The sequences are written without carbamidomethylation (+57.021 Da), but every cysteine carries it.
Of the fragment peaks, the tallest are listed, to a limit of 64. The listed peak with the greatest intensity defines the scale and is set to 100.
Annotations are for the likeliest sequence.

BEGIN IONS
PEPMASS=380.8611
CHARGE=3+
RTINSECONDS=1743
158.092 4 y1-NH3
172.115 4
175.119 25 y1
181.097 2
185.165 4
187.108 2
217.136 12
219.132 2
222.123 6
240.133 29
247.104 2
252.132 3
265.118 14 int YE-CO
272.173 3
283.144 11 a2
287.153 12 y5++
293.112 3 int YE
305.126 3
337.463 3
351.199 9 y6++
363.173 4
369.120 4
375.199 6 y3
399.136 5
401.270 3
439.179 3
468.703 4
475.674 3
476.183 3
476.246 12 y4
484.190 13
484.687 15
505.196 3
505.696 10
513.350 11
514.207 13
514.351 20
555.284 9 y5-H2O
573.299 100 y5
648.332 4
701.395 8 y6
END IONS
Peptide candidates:
- FYEKPTAER [99%]
Modified residues: none
Elemental formula: C52H77N13O16
Theoretical neutral mass: 1139.5611 Da
Share of listed intensity explained: 52%
Backbone bonds with an ion: 5 of 8
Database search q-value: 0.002
Protein: Small ribosomal subunit protein bS21 (rpsU, Q9I5V8)
Position in protein: 37-45
Organism: Pseudomonas aeruginosa
Precursor neutral mass: 1139.561 Da
Cleavage: one end was not made by the enzyme
Order not fixed by the main ion series: F1-E3, A7-E8

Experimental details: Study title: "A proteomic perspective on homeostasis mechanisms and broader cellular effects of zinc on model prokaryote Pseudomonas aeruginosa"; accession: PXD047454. organism=Pseudomonas aeruginosa PAO1. Recorded for this sample: material: cells; medium: M9 minimal medium; time: 16 h (mid-log phase). Proteins were cut into peptides with trypsin. Acquired on Q Exactive.